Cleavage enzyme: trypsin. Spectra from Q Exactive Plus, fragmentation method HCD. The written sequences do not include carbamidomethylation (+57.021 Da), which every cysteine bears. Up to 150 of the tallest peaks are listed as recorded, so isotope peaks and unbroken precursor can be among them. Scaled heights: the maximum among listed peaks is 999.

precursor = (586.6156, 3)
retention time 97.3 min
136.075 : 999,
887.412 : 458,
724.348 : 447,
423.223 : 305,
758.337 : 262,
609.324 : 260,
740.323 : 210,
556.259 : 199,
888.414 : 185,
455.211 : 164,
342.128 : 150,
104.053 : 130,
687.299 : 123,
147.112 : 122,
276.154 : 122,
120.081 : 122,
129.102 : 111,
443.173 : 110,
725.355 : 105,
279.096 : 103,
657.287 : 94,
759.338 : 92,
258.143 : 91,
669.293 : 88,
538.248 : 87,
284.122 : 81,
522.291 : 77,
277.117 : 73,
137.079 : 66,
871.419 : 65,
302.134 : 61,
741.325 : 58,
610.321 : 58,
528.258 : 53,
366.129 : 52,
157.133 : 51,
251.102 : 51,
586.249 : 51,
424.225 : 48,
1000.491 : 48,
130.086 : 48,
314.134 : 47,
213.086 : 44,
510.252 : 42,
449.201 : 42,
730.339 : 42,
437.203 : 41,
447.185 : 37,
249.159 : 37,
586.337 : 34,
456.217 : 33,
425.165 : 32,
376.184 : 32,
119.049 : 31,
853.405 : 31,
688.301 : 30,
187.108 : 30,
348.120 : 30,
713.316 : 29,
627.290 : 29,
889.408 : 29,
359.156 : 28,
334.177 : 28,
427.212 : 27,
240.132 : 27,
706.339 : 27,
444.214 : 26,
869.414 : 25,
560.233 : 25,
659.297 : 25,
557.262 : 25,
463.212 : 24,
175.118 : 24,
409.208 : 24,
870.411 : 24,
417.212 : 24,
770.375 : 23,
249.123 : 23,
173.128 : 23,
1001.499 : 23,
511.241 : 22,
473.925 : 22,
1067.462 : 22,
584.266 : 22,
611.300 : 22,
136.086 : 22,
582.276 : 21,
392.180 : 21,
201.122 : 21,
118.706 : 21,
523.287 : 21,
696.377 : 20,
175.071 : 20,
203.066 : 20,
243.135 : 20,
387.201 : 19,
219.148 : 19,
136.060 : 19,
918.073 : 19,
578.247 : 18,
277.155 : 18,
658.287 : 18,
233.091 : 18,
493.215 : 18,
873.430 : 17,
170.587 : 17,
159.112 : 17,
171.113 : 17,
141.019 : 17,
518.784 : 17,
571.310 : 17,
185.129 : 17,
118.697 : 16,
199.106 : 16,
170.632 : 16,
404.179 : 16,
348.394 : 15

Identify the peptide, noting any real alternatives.
TPDELMAIYDSVFEK
How sure: 99%

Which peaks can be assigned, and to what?
147.11 y1, 276.15 y2, 423.22 y3, 522.29 y4, 609.32 y5, 724.35 y6, 887.41 y7, 444.21 y7(2+), 1000.49 y8, 199.11 b2, 314.13 b3, 443.17 b4, 556.26 b5, 687.30 b6, 758.34 b7, 871.42 b8, 129.10 y1-H2O, 130.09 y1-NH3, 258.14 y2-H2O, 706.34 y6-H2O, 425.17 b4-H2O, 538.25 b5-H2O, 669.29 b6-H2O, 740.32 b7-H2O, 853.41 b8-H2O, 171.11 a2, 730.34 a7, 157.13 AI-CO internal, 159.11 SV-CO internal, 175.07 DS-CO internal, 185.13 AI internal, 187.11 SV internal, 203.07 DS internal, 213.09 PD internal, 243.14 EL internal, 249.12 FE-CO internal, 249.16 IY-CO internal, 251.10 YD-CO internal, 277.12 FE internal, 277.16 IY internal, 279.10 YD internal, 284.12 DSV-H2O internal, 302.13 DSV internal, 334.18 SVF internal, 342.13 PDE internal, 348.12 YDS-H2O internal, 366.13 YDS internal, 376.18 VFE internal, 392.18 IYD internal, 449.20 DSVF internal, 455.21 PDEL internal, 586.25 PDELM internal, 657.29 PDELMA internal, 104.05 immonium M, 120.08 immonium F, 136.08 immonium Y, 137.08 immonium Y iso1, 424.23 y3 iso1, 456.22 PDEL internal iso1, 557.26 b5 iso1, 658.29 PDELMA internal iso1, 688.30 b6 iso1, 725.36 y6 iso1, 741.33 b7-H2O iso1, 759.34 b7 iso1, 888.41 y7 iso1, 1001.50 y8 iso1

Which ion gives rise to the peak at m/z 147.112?
The peak at m/z 147.112 is the ion y1, which here means the last residue (K), charge 1+.

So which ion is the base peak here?
m/z 136.075 corresponds to immonium Y, i.e. the immonium ion of tyrosine.